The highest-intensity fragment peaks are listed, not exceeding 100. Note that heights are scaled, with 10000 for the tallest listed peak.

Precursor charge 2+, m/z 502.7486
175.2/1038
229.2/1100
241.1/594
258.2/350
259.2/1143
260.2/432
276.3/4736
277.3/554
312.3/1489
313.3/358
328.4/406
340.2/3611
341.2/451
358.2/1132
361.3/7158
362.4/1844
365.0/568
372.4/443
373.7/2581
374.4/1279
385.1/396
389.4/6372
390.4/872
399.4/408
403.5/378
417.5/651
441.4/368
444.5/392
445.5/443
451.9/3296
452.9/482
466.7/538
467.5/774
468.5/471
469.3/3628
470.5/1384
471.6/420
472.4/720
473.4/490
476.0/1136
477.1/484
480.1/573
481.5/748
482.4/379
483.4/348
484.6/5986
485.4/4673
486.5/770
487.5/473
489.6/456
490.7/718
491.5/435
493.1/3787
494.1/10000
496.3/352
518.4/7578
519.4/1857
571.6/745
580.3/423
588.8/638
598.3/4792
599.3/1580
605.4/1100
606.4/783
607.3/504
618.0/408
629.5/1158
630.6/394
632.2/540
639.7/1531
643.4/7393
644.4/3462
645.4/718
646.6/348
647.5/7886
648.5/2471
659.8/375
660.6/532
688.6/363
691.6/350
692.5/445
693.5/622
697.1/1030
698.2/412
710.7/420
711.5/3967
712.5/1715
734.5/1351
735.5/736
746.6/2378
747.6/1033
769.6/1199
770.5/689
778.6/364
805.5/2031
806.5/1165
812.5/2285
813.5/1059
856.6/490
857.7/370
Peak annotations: 494.1 = parent-H2O++; 647.5 = y5; 518.4 = y4; 389.4 = y3; 598.3 = b5-H2O; 276.3 = y2; 469.3 = b4-H2O; 340.2 = b3-H2O; 373.7 = y6++; 648.5 = y5 13C; 746.6 = y6; 812.5 = b7-H2O; 519.4 = y4 13C; 599.3 = b5-H2O 13C; 470.5 = b4-H2O 13C; 259.2 = b2; 358.2 = b3; 813.5 = b7-H2O 13C; 175.2 = y1; 747.6 = y6 13C; 390.4 = y3 13C; 241.1 = b2-H2O; 258.2 = y2-H2O
Likeliest peptide: EEVEELTR - 99%
Elemental formula: C41H69N11O18
Calculated monoisotopic mass: 1003.4822 Da
Mass error: +0.4 ppm
Bond coverage: 6 of 7
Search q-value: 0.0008

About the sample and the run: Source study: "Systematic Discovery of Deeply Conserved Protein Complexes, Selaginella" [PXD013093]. Species: Selaginella moellendorffii. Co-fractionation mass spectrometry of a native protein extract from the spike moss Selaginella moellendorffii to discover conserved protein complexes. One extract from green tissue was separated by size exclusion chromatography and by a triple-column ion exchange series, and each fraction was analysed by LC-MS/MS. Conditions of this sample: run type: fraction series; material: green tissue; extract: native protein extract, size exclusion chromatography; fraction: SEC fraction 23. Digestion of the proteins employed trypsin. Analysis was carried out on Orbitrap Fusion Lumos. Expect fragment mass errors of up to 0.5 m/z.